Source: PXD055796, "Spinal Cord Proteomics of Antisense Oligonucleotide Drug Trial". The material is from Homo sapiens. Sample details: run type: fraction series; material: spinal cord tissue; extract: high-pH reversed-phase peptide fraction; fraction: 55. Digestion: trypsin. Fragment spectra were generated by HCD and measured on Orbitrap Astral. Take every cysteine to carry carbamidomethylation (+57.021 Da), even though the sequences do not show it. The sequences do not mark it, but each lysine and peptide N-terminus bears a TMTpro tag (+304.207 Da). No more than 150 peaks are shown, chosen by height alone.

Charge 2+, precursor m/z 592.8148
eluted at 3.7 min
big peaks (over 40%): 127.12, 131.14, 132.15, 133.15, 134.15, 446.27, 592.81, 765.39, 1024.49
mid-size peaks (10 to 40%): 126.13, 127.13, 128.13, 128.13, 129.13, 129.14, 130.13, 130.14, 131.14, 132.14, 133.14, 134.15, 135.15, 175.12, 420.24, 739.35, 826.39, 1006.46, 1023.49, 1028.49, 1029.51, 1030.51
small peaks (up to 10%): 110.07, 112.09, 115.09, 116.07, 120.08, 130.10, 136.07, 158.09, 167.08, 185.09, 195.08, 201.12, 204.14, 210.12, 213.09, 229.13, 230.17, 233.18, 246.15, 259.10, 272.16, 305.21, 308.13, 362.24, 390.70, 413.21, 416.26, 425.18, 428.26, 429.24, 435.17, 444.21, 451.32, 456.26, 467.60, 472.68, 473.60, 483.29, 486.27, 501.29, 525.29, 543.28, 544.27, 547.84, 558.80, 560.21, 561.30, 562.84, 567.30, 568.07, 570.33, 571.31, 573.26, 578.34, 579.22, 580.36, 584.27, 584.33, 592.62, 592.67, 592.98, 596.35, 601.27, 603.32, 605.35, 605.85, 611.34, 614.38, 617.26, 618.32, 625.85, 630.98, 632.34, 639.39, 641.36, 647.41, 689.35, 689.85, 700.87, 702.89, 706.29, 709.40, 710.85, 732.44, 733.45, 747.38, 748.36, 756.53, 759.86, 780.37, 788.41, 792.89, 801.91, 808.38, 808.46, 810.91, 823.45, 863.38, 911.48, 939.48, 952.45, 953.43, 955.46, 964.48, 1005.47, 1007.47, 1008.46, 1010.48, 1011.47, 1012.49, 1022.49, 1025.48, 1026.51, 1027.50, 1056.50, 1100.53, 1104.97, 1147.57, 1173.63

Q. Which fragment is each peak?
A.
175.12: y1+
246.15: y2+
446.27: y4+
561.30: y5+
618.32: y6+
765.39: y7+
420.24: b1+
739.35: b4+
826.39: b5+
939.48: b6+
158.09: y1-NH3+
229.13: y2-NH3+
428.26: y4-H2O+
429.24: y4-NH3+
543.28: y5-H2O+
544.27: y5-NH3+
747.38: y7-H2O+
748.36: y7-NH3+
808.38: b5-H2O+
911.48: a6+
592.81: precursor++
201.12: internal SL
272.16: internal SLA
112.09: immonium R-NH3
120.08: immonium F
305.21: whole tag
126.13: tag reporter
127.12: tag reporter
127.13: tag reporter
128.13: tag reporter
128.13: tag reporter
129.13: tag reporter
129.14: tag reporter
130.13: tag reporter
130.14: tag reporter
131.14: tag reporter
131.14: tag reporter
132.14: tag reporter
132.15: tag reporter
133.14: tag reporter
133.15: tag reporter
134.15: tag reporter
134.15: tag reporter
135.15: tag reporter

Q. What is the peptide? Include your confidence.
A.
  DFGDSLAR, 99%

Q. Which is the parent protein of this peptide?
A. Intermembrane lipid transfer protein VPS13C (VPS13C, Q709C8), residues 3512 to 3519.

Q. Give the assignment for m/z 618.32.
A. The peak at m/z 618.32 is the ion y6+, which here means the last 6 residues (GDSLAR), charge 1+.

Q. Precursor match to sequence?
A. The theoretical value, m/z 592.8152, yields a relative error of -0.6 ppm.

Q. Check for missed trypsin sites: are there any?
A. It has none.